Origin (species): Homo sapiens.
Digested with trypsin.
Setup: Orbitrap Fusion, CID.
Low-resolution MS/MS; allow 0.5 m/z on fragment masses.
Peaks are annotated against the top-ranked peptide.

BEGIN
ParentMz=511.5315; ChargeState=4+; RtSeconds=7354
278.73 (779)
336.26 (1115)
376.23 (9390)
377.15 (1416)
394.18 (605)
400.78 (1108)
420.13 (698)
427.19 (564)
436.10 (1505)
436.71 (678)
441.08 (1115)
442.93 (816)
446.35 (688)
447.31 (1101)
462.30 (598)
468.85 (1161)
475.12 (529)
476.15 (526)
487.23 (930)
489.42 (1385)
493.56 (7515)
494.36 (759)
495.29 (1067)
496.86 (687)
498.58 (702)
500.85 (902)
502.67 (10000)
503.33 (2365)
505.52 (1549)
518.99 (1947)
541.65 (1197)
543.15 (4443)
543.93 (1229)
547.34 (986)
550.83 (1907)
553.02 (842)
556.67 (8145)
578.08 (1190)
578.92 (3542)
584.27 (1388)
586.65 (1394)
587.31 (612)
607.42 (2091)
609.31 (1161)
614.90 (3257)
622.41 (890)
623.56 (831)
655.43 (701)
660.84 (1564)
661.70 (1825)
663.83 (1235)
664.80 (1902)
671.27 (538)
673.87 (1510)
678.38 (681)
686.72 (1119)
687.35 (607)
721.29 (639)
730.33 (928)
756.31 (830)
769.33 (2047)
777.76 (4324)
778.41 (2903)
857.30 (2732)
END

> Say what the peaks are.
336.26 b6²⁺
376.23 y1
377.15 y1 M+1
400.78 b7²⁺
427.19 b8-H2O²⁺
436.10 b8²⁺
489.42 y2
493.56 b9²⁺
543.15 b5
550.83 b10²⁺
607.42 b11²⁺
622.41 y9²⁺
663.83 b12²⁺
671.27 b6
777.76 b14²⁺

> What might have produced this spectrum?
GRDTLQEANDILNNLK[TMT6plex] - 99%

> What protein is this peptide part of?
Laminin subunit gamma-1 (LAMC1, P11047), residues 1356 to 1371.

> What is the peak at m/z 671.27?
The peak at m/z 671.27 is the ion b6, which here means the first 6 residues (GRDTLQ), charge 1+.